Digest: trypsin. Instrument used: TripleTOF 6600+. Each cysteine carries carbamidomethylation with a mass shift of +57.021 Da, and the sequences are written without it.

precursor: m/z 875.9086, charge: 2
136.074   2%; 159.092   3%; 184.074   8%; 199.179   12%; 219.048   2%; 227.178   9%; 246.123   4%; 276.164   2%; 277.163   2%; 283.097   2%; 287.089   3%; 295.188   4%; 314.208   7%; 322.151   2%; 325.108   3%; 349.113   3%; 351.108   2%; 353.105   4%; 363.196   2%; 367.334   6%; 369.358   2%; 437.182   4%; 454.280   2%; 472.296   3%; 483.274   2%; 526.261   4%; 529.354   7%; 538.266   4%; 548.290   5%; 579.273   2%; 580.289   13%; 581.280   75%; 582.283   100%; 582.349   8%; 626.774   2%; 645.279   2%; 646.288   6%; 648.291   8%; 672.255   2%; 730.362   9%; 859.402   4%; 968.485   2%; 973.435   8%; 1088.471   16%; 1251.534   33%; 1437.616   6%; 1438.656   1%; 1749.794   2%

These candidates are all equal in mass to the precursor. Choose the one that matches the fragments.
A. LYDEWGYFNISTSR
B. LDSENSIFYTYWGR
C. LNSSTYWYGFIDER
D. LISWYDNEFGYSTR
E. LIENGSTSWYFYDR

D (LISWYDNEFGYSTR).

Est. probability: 99%
Ion assignments: [(136.07, "imm. Y"), (159.09, "imm. W"), (199.18, "a(2)"), (227.18, "b(2)"), (276.16, "y(2)"), (314.21, "b(3)"), (363.20, "y(3)"), (437.18, "SWY internal"), (526.26, "y(4)"), (730.36, "y(6)"), (859.40, "y(7)"), (973.44, "y(8)"), (1088.47, "y(9)"), (1251.53, "y(10)"), (1437.62, "y(11)")]